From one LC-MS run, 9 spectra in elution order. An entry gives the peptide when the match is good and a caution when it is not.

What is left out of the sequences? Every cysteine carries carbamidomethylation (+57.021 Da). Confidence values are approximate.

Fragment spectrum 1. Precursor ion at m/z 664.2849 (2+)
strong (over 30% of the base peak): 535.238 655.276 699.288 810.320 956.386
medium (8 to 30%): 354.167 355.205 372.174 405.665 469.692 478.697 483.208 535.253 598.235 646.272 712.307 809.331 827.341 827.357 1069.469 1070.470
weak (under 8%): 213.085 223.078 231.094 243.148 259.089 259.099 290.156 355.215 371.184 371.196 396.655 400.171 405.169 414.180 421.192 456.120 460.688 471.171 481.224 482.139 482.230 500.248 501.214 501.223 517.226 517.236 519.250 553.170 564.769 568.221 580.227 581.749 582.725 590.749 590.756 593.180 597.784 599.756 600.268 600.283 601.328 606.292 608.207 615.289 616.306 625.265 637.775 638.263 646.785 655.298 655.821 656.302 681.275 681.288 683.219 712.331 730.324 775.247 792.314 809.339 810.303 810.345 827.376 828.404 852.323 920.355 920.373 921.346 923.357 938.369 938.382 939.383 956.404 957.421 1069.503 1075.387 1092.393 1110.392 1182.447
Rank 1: EELEQTY(+79.97)HAK
Estimated probability: 99%
Lower-ranked matches: nothing close
Theoretical neutral mass: 1326.5493 Da
Cleavages seen: 8 of 9
Protein's organism: Homo sapiens
Stretches of unproven order: A9-K10
Peak labels: 231.094 -> a2, 259.089 -> b2, 354.167 -> b3-H2O, 355.205 -> y3, 372.174 -> b3, 405.169 -> y6-H2O^2, 405.665 -> y6-NH3^2, 414.180 -> y6^2, 469.692 -> y7-H2O^2, 478.697 -> y7^2, 482.139 -> int TY(+79.97)H, 483.208 -> b4-H2O, 501.223 -> b4, 535.238 -> y8^2, 580.227 -> y4-H2O, 582.725 -> b9-NH3^2, 590.756 -> y9-H2O^2, 598.235 -> y4, 599.756 -> y9^2, 615.289 -> parent-H3PO4^2, 655.276 -> parent-H2O^2, 681.275 -> y5-H2O, 699.288 -> y5, 712.307 -> b6-H2O, 730.324 -> b6, 809.331 -> y6-H2O, 810.320 -> y6-NH3, 827.341 -> y6, 938.382 -> y7-H2O, 956.386 -> y7, 1069.469 -> y8, 1070.470 -> y8 13C, 1092.393 -> b8-H2O, 1110.392 -> b8

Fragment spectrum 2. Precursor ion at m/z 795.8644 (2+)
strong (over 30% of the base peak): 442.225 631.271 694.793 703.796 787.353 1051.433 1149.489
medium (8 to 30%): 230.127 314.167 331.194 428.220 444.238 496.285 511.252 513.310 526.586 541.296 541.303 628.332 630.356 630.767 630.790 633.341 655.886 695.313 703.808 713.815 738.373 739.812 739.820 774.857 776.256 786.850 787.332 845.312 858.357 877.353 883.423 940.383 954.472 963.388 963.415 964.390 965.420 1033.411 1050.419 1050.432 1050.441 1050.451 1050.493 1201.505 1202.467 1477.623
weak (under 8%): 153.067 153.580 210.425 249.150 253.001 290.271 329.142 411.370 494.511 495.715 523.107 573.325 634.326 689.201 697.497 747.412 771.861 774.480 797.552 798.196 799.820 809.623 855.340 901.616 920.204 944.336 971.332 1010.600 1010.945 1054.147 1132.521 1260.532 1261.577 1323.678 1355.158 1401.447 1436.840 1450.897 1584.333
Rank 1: LAEQVSSY(+79.97)NESKR
Estimated probability: 99%
Lower-ranked matches: nothing close
Theoretical neutral mass: 1589.7087 Da
Cleavages seen: 6 of 12
Protein's organism: Homo sapiens
Stretches of unproven order: S7-R13
Peak labels: 314.167 -> b3, 329.142 -> int AEQ, 442.225 -> b4, 541.296 -> b5, 628.332 -> b6, 630.767 -> y10-NH3^2, 694.793 -> y11-H2O^2, 703.796 -> y11^2, 786.850 -> parent-H2O^2, 787.353 -> parent-NH3^2, 940.383 -> b8-H2O, 963.388 -> y7, 964.390 -> y7 13C, 1050.419 -> y8, 1149.489 -> y9, 1260.532 -> y10-NH3, 1477.623 -> y12

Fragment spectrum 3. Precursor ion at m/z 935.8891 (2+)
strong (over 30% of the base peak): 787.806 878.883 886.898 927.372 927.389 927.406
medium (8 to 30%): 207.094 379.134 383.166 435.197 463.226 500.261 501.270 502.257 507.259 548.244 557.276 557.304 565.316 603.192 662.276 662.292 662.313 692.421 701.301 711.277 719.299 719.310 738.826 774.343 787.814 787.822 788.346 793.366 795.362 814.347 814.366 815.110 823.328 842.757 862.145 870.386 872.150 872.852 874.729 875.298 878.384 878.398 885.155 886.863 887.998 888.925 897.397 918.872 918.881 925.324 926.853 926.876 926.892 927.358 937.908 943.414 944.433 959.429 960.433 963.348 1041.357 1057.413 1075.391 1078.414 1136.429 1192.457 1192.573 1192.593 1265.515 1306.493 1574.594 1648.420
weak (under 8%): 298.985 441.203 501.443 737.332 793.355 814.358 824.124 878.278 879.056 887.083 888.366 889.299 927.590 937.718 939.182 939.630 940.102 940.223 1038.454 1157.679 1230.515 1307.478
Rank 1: QPAPGGGGGGGPS(+79.97)PCGPGGGGR
Estimated probability: 90%
Lower-ranked matches: nothing close
Theoretical neutral mass: 1869.7578 Da
Cleavages seen: 8 of 21
Protein's organism: Homo sapiens
Stretches of unproven order: Q1-P2, P4-G7, P12-S13, P14-C15, P17-R22
Peak labels: 383.166 -> int PGGGGG, 500.261 -> y6, 548.244 -> b7-NH3, 557.276 -> y7, 662.292 -> b9-NH3, 719.310 -> b10-NH3, 738.826 -> y19-H3PO4^2, 774.343 -> y20-H3PO4^2, 787.814 -> y19^2, 793.355 -> b11, 814.366 -> y9, 823.328 -> y20^2, 886.898 -> parent-H3PO4^2, 926.876 -> parent-H2O^2, 927.372 -> parent-NH3^2, 959.429 -> b13-H3PO4, 963.348 -> y10-H2O, 1057.413 -> b13, 1078.414 -> y11, 1192.457 -> y13, 1306.493 -> y15, 1574.594 -> y19

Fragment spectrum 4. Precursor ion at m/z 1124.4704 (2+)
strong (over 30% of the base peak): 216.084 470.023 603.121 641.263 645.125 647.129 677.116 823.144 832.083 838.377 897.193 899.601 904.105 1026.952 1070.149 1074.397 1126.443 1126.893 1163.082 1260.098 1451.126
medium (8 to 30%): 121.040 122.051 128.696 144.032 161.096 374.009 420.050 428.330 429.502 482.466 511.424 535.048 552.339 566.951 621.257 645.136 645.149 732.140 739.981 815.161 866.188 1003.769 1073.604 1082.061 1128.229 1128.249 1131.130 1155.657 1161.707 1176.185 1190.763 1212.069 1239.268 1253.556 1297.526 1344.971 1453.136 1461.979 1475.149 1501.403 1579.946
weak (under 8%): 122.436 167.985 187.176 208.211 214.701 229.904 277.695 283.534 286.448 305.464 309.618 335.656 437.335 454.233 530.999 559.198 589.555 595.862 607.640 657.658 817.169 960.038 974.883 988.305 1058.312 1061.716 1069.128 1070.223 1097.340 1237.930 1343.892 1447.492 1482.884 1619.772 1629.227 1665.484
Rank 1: GHTDTEGRPPS(+79.97)PPPTST(+79.97)PEK
Estimated probability: 10%
Lower-ranked matches: GHTDTEGRPPS(+79.97)PPPTS(+79.97)TPEK (confidence 10%); GHT(+79.97)DTEGRPPSPPPTST(+79.97)PEK (confidence 10%); GHT(+79.97)DTEGRPPSPPPTS(+79.97)TPEK (confidence 10%); anything else (confidence 60%)
Same sequence; the site is what is uncertain.
Peak labels, assuming the first: 641.263 -> b6, 1297.526 -> y11

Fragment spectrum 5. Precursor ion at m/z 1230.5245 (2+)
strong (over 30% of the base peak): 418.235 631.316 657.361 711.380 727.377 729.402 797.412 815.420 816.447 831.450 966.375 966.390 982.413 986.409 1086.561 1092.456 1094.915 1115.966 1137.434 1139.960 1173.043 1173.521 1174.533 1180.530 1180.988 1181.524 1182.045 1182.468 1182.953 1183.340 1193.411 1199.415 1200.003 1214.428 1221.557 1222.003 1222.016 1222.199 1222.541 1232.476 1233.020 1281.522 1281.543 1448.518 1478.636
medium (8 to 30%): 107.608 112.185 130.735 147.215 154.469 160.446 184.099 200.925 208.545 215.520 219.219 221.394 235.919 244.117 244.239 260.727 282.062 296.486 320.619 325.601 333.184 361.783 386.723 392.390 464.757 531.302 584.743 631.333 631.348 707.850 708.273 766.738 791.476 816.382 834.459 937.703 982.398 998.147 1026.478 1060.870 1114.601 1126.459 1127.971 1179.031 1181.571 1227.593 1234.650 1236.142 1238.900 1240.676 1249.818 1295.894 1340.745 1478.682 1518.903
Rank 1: ALSSAVQASPTS(+79.97)PGGSPSS(+79.97)PSSGQR
Estimated probability: 40%
Lower-ranked matches: ALSSAVQAS(+79.97)PTSPGGSPSS(+79.97)PSSGQR (confidence 15%); ALSSAVQASPT(+79.97)SPGGSPSS(+79.97)PSSGQR (confidence 10%); ALSSAVQASPTS(+79.97)PGGSPS(+79.97)SPSSGQR (confidence 10%); anything else (confidence 25%)
Same sequence; the site is what is uncertain.
Peak labels, assuming the first: 631.316 -> y6, 657.361 -> b7, 711.380 -> b8-NH3, 797.412 -> b9-H2O, 815.420 -> b9, 966.375 -> y19^2, 982.398 -> y9, 1126.459 -> y11, 1180.530 -> b12, 1181.524 -> parent-H3PO4^2, 1222.016 -> parent-NH3^2, 1478.636 -> b16

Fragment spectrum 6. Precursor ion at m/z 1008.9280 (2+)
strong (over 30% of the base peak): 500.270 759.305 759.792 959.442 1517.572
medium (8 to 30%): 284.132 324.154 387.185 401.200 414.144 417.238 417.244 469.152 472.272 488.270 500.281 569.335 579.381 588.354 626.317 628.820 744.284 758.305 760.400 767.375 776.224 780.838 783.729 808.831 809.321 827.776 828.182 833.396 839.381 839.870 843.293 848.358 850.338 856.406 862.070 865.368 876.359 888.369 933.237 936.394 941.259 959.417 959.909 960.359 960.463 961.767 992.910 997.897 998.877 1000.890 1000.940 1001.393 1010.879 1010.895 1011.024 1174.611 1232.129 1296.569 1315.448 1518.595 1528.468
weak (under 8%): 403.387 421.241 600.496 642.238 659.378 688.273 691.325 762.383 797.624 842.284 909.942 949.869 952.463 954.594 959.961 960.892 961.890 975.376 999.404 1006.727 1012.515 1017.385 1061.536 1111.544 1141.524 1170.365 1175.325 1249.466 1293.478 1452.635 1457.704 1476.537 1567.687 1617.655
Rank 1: SAELVPQGEDDS(+79.97)EYLER
Estimated probability: 50%
Lower-ranked matches: SAELVPQGEDDSEY(+79.97)LER (confidence 40%)
Same sequence; the site is what is uncertain.
Protein's organism: Homo sapiens
Peak labels, assuming the first: 401.200 -> b4, 417.244 -> y3, 472.272 -> a5, 500.270 -> b5, 642.238 -> int PQGEDD, 759.305 -> y12^2, 808.831 -> y13^2, 865.368 -> y14^2, 876.359 -> y6, 1141.524 -> b11, 1517.572 -> y12

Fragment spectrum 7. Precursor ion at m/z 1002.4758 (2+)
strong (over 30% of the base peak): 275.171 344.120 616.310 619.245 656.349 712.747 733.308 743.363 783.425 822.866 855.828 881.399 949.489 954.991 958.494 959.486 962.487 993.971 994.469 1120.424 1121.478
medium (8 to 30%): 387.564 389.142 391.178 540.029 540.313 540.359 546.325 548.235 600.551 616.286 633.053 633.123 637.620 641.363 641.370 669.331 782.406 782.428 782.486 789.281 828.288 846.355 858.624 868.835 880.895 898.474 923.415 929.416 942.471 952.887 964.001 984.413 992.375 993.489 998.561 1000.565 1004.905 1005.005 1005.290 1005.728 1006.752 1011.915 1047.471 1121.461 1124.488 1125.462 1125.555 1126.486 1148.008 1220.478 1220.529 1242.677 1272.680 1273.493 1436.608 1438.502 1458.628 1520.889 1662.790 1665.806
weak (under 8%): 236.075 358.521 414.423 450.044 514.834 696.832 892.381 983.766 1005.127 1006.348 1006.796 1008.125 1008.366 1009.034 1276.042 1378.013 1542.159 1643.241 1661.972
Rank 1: DRAPQTLPS(+79.97)PEADALAGSK
Estimated probability: 90%
Lower-ranked matches: nothing close
Theoretical neutral mass: 2002.9361 Da
Cleavages seen: 6 of 18
Protein's organism: Homo sapiens
Stretches of unproven order: D1-T6, P10-D13, A14-S18
Peak labels: 546.325 -> y6, 669.331 -> b6, 782.406 -> b7, 822.866 -> y16-NH3^2, 929.416 -> b18^2, 958.494 -> y10, 993.489 -> parent-H2O^2, 993.971 -> parent-NH3^2, 1125.462 -> y11, 1126.486 -> b10-NH3, 1458.628 -> b13

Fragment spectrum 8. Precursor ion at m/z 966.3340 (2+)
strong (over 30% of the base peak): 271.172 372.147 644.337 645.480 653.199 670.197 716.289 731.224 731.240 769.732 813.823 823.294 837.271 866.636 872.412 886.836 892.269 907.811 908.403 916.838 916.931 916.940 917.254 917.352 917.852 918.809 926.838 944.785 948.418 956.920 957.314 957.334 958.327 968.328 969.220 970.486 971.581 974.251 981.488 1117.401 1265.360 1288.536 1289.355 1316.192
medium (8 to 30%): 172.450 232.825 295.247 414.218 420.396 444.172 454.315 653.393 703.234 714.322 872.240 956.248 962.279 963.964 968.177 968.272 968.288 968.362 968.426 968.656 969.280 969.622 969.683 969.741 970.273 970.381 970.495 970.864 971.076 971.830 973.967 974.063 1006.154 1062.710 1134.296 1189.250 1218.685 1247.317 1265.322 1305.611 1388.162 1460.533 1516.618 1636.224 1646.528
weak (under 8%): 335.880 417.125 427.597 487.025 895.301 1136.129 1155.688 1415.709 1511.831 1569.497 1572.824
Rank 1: KDDY(+79.97)EY(+79.97)CMSEYLR
Estimated probability: 90%
Lower-ranked matches: nothing close
Theoretical neutral mass: 1930.6556 Da
Cleavages seen: 4 of 12
Protein's organism: Homo sapiens
Stretches of unproven order: K1-E5, S9-R13
Peak labels: 271.172 -> y2-NH3, 703.234 -> a5, 731.224 -> b5, 917.352 -> parent-H3PO4^2, 917.852 -> parent-H3PO4^2 13C, 956.248 -> b6-H2O, 957.334 -> parent-H2O^2, 974.251 -> b6, 1134.296 -> b7, 1247.317 -> b8-H2O, 1265.322 -> b8

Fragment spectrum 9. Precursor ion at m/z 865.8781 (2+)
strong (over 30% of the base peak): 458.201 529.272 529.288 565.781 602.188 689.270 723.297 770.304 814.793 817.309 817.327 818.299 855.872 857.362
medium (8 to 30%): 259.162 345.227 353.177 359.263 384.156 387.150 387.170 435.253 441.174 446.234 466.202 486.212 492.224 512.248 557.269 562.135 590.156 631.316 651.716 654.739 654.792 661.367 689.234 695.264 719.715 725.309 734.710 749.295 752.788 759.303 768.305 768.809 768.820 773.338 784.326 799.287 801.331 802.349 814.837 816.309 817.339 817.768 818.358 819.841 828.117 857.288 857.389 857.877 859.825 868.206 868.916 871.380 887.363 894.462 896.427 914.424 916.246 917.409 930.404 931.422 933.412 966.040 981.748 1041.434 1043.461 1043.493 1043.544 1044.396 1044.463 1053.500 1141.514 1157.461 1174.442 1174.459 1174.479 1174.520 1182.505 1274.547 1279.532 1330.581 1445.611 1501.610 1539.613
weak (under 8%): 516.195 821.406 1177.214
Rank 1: WVDGVDEIQY(+79.97)DVGR
Estimated probability: 99%
Lower-ranked matches: nothing close
Theoretical neutral mass: 1729.7349 Da
Cleavages seen: 8 of 13
Protein's organism: Homo sapiens
Stretches of unproven order: W1-V2, D6-E7, D11-R14
Peak labels: 387.150 -> int DGVD, 446.234 -> y4, 458.201 -> b4, 529.272 -> a5, 557.269 -> b5, 689.270 -> y5, 723.297 -> y12^2, 801.331 -> b7, 817.327 -> y6, 857.362 -> parent-NH3^2, 896.427 -> b8-H2O, 914.424 -> b8, 930.404 -> y7, 1041.434 -> y8-H2O, 1157.461 -> y9-NH3, 1174.479 -> y9, 1330.581 -> y11, 1445.611 -> y12, 1539.613 -> b13-NH3

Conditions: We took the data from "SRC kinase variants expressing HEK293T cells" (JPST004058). The material is from Homo sapiens. Protein digestion was performed with trypsin.